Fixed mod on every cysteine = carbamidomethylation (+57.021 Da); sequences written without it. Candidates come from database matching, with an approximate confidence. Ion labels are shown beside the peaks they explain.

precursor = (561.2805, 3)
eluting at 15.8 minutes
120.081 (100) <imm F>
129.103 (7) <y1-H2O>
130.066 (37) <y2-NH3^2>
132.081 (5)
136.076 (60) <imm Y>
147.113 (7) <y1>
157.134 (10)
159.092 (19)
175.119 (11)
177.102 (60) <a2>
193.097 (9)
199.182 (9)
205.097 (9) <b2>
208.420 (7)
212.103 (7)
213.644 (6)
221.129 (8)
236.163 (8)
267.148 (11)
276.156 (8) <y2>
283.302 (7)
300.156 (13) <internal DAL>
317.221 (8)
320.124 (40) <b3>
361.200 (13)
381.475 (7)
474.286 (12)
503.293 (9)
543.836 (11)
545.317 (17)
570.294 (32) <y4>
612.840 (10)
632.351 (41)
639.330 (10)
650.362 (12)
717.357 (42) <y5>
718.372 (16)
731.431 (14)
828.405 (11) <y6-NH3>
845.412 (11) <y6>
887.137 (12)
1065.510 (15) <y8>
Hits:
1) GFDALLGYQFFFEK [0.99]
Modifications: none
Formula: C84H112N16O21
Precursor error: +0.5 ppm
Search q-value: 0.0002
Measured neutral mass: 1680.820 Da
Residues the ladder does not order: G1-F2, A4-L6, G7-Y8

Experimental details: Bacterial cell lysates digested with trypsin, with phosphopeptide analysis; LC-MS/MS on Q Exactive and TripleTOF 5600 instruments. Sample conditions: organism: Helicobacter pylori. The protein sample was treated with trypsin for digestion.